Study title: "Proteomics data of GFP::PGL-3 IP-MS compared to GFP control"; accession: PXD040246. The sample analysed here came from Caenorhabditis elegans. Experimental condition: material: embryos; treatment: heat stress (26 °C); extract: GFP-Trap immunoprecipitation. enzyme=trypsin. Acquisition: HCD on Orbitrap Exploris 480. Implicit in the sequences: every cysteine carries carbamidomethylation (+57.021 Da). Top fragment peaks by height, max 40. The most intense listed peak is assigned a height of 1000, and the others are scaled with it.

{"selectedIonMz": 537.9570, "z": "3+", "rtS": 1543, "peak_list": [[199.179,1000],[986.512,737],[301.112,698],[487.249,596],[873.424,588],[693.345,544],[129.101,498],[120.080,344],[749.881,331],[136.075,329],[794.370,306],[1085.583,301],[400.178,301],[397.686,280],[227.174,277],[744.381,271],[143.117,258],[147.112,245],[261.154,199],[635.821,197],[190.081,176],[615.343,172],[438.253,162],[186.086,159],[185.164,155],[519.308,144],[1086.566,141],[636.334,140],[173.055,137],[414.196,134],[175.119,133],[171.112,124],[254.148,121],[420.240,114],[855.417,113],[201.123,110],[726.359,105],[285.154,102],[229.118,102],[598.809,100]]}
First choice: ILDGQVIEEKPENK
Assignment confidence: firm, 99%
Alternatives: nothing close
Mods: none
Molecular formula: C70H118N18O25
Monoisotopic mass: 1610.8516 Da
Precursor error: -1.5 ppm
Backbone bonds with an ion: 10 of 13
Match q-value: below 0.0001
Fragment annotation:
  147.112 y1
  261.154 y2
  487.249 y4
  615.343 y5
  744.381 y6
  873.424 y7
  986.512 y8
  1085.583 y9
  693.345 y12++
  749.881 y13++
  227.174 b2
  129.101 y1-H2O
  855.417 y7-H2O
  598.809 y10-NH3++
  199.179 a2
  173.055 internal-DG
  186.086 internal-GQ
  201.123 internal-LD-CO
  229.118 internal-LD
  285.154 internal-GQV
  301.112 internal-DGQ
  400.178 internal-DGQV
  414.196 internal-LDGQ